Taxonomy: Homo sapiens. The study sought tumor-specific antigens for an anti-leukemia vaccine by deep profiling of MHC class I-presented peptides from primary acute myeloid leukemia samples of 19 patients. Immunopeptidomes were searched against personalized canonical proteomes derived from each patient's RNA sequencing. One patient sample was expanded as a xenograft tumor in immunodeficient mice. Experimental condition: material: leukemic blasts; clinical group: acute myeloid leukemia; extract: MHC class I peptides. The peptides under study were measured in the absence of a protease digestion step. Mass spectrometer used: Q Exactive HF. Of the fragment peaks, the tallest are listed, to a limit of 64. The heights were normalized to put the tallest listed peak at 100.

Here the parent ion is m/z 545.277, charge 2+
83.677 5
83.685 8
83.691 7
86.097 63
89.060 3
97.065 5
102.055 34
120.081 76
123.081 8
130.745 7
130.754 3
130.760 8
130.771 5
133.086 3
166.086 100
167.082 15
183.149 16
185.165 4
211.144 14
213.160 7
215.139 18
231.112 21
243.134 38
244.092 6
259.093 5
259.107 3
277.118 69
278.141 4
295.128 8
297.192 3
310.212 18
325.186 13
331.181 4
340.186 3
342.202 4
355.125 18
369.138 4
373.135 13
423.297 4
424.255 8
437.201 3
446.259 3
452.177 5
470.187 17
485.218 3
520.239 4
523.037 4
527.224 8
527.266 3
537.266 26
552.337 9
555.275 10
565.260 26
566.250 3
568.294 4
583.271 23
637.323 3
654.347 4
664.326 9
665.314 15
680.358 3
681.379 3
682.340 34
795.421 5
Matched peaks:
86.097 imm. L/I
102.055 a1+
120.081 imm. F
166.086 y1+
183.149 int PI-CO
185.165 int IV-CO
211.144 int PI
213.160 int IV
215.139 int LE-CO
243.134 int LE
244.092 int EN
259.093 b2+
277.118 y2-H2O+
295.128 y2+
310.212 int PIV
325.186 int NPI
342.202 int VLE
355.125 b3-H2O+
373.135 b3+
423.297 int PIVL
424.255 int NPIV
452.177 b4-H2O+
470.187 b4+
552.337 int PIVLE
555.275 a5+
565.260 b5-H2O+
566.250 b5-NH3+
583.271 b5+
654.347 a6+
664.326 b6-H2O+
665.314 b6-NH3+
682.340 b6+
795.421 b7+
First choice: EENPIVLEF (prob. 99%)
Modified residues: none; Molecular formula: C50H76N10O17; Explained intensity: 79%; Backbone bonds with an ion: 7 of 8; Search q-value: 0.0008; Source protein: Kanadaptin (SLC4A1AP, Q9BWU0); Location: 296-304; Species: Homo sapiens; Observed mass: 1088.539 Da; Order taken from the database: none